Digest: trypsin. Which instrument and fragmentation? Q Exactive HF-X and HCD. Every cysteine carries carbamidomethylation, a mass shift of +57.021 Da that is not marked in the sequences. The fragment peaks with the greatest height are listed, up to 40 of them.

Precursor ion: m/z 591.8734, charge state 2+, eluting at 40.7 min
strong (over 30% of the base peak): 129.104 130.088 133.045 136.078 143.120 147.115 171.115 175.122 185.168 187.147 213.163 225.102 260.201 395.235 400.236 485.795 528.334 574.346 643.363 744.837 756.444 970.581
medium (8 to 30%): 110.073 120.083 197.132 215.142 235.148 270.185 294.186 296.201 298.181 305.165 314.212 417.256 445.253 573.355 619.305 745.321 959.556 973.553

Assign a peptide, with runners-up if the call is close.
LVTLLDKPAGR
Estimated probability: 0.99
Next best: none

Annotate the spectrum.
m/z 175.12: y1
m/z 185.17: a2
m/z 213.16: b2
m/z 296.20: b3-H2O
m/z 314.21: b3
m/z 400.24: y4
m/z 485.80: y9²⁺
m/z 528.33: y5
m/z 643.36: y6
m/z 756.44: y7
m/z 970.58: y9